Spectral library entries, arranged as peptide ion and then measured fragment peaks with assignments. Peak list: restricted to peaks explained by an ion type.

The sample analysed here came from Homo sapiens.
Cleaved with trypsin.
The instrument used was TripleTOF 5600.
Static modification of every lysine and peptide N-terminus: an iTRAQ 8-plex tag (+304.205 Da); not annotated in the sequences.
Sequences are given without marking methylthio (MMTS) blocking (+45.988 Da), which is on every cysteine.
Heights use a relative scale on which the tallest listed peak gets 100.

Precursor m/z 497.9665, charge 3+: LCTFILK
#1 305.211/21 intact tag
#2 390.303/11 a1
#3 418.295/61 b1
#4 451.318/100 y1
#5 564.401/79 y2
#6 567.296/27 b2
#7 640.348/14 a3
#8 650.325/46 b3-H2O
#9 668.339/45 b3
#10 677.480/16 y3
#11 787.409/20 a4
#12 797.395/18 b4-H2O
#13 815.408/47 b4
#14 824.561/2 y4
#15 928.489/15 b5
Chance of being right: 99%